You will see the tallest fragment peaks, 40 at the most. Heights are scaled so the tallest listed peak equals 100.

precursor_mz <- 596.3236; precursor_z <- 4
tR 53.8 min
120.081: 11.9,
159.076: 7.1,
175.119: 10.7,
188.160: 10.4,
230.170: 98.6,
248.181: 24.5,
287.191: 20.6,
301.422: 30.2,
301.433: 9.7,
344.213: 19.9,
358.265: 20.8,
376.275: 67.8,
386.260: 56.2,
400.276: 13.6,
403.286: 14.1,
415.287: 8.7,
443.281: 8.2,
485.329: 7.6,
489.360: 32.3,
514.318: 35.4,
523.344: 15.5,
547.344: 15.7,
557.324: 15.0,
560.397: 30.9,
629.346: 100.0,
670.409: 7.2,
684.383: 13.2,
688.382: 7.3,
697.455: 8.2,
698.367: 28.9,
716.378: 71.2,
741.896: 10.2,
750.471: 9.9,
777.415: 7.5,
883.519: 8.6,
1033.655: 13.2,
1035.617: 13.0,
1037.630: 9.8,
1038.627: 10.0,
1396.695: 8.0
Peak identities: 376.28 -> y1 +K[TMT6plex], 489.36 -> y2 +I, 560.40 -> y3 +A, 697.46 -> y4 +H, 883.52 -> y6 +GE, 684.38 -> y10++, 741.90 -> y11++ +D, 777.42 -> y12++ +A, 287.19 -> b1 +[TMT6plex]-G, 386.26 -> b2 +V, 514.32 -> b3 +Q, 629.35 -> b4 +D, 716.38 -> b5 +S, 698.37 -> b5-H2O, 358.27 -> a2, 688.38 -> a5, 230.17 -> whole tag
Peptide candidates:
1. [TMT6plex]-GVQDSIADAEQRGEHAIK[TMT6plex], firm, 99%
PTMs: a TMT 6/10/11-plex tag on the N-terminus and a TMT 6/10/11-plex tag on K18
Formula: C95[13C]8H170N28[15N]2O34
Precursor mass error: -2.2 ppm
Bond coverage: 13 of 17
Taxon: Mus musculus
Observed mass: 2381.265 Da

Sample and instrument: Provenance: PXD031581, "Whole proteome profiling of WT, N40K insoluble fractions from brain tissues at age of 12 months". Organism of origin: Mus musculus. Recorded for this sample: run type: fraction series; material: hippocampus; time: 12 months of age; extract: RIPA-insoluble fraction (8 M urea, 2% SDS); tmt mix: wild type and N40K transgenic; fraction: 29. Digestion protease: trypsin. Instrument = Q Exactive HF; fragmentation = HCD.